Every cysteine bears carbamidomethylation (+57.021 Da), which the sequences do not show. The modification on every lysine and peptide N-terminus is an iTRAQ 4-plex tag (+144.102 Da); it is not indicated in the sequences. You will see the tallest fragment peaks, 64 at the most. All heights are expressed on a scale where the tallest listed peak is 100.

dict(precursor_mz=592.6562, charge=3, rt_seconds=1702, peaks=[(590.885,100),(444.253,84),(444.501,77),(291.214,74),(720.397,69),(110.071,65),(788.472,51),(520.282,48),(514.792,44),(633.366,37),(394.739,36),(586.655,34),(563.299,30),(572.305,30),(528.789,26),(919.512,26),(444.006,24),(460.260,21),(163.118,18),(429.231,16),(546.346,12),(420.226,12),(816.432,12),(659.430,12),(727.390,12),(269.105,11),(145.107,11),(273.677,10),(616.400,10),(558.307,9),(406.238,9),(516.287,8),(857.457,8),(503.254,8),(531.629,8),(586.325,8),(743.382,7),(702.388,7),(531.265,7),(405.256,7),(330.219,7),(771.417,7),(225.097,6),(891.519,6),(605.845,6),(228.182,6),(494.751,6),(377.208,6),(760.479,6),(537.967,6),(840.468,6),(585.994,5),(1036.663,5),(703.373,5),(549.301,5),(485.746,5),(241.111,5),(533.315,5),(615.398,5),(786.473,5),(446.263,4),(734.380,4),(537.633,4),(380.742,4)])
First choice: KEIEMHSINDK - 99%
Modified residues: only the fixed ones; Molecular formula: C68[13C]9H130N19[15N]3O23S; Calculated mass: 1774.9613 Da; Precursor error: -8.2 ppm; Cleavages seen: 9 of 10; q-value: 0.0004; Order not fixed by the main ion series: K1-E2
Ion assignments:
| m/z | ion |
|---|---|
| 110.07 | immonium H |
| 145.11 | tag ion |
| 225.10 | internal HS |
| 241.11 | internal MH-CO |
| 269.11 | internal MH |
| 273.68 | b2++ |
| 291.21 | y1 |
| 330.22 | b3++ |
| 394.74 | b4++ |
| 406.24 | y2 |
| 420.23 | y6-H2O++ |
| 429.23 | y6++ |
| 460.26 | b5++ |
| 485.75 | y7-H2O++ |
| 494.75 | y7++ |
| 503.25 | y3-NH3 |
| 520.28 | y3 |
| 528.79 | b6++ |
| 546.35 | b2 |
| 563.30 | b7-H2O++ |
| 572.31 | b7++ |
| 586.66 | precursor-H2O+++ |
| 633.37 | y4 |
| 659.43 | b3 |
| 702.39 | y5-H2O |
| 703.37 | y5-NH3 |
| 720.40 | y5 |
| 734.38 | b10-H2O++ |
| 743.38 | b10++ |
| 760.48 | a4 |
| 788.47 | b4 |
| 857.46 | y6 |
| 891.52 | a5 |
| 919.51 | b5 |

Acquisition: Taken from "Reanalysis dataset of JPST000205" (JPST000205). Biological source: Homo sapiens. Quantitative proteomics comparing a metastatic clone of the colorectal cancer cell line HCT116 with its non-metastatic parent clone. Samples were iTRAQ 4-plex labelled (metastatic: 116/117. Conditions of this sample: strain: HCT116; material: cells; health: colorectal cancer; itraq mix: metastatic clone (116, 117) vs non-metastatic parent clone (114, 115). Protein digestion was performed with trypsin. The peptides were measured on LTQ Orbitrap Velos.